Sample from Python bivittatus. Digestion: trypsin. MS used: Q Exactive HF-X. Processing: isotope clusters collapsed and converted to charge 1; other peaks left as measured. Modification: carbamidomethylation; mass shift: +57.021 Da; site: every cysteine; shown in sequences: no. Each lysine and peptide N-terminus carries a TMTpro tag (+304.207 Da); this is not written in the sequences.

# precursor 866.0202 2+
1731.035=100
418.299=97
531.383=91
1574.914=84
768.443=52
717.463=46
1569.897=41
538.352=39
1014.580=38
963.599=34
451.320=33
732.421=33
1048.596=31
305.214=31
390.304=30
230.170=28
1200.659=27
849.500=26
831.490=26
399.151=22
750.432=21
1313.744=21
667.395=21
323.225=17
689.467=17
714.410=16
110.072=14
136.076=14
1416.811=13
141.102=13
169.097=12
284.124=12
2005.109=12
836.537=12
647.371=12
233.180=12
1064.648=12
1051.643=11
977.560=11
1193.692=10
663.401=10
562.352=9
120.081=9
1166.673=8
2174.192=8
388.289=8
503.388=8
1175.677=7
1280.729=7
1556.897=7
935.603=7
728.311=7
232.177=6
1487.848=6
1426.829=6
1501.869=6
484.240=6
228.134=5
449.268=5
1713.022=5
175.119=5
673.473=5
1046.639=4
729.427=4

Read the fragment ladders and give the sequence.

The precursor has m/z 866.0202 and charge 2+, which gives a neutral mass of 1730.026 Da.

Series: y; read from: C-terminus; start: water plus a proton (19.018):
y1 451.320: +432.302 = K(+304.21)
y2 538.352: +87.032 = S
y3 667.395: +129.043 = E
y4 768.443: +101.048 = T
y6 1014.580: +246.137 = perhaps F + V (order unknown)
y7 1200.659: +186.079 = W
y8 1313.744: +113.085 = L/I
The gap from the last y ion to the whole peptide (MH+) is 417.29, which corresponds to L/I with the terminal +304.21

Reading from the N-terminal end, the b series starts at a proton (1.007):
b1 418.299: +417.292 = L/I with the terminal +304.21
b2 531.383: +113.084 = L/I
b3 717.463: +186.080 = W
b5 963.599: +246.136 = perhaps F + V (order unknown)
b6 1064.648: +101.049 = T
b7 1193.692: +129.044 = E
b8 1280.729: +87.037 = S
The whole peptide (MH+ - H2O) lies 432.29 above the last b ion, matching K(+304.21)

Result: LLW<246.136>TESK, incomplete where a mass is shown. Leu and Ile weigh the same, so both are written L.

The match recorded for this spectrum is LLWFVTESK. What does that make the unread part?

The gap of 246.136 is FV, calculated 246.137.
Calculated mass 1730.026 Da; observed 1730.026 Da.

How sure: 0.99
Peak annotations: 451.320 = y1, 538.352 = y2, 667.395 = y3, 768.443 = y4, 1014.580 = y6, 1200.659 = y7, 1313.744 = y8, 418.299 = b1, 531.383 = b2, 717.463 = b3, 963.599 = b5, 1064.648 = b6, 1193.692 = b7, 1280.729 = b8, 750.432 = y4-H2O, 849.500 = y5-H2O, 1046.639 = b6-H2O, 1175.677 = b7-H2O, 390.304 = a1, 503.388 = a2, 689.467 = a3, 935.603 = a5, 1731.035 = parent, 120.081 = imm(F), 305.214 = whole tag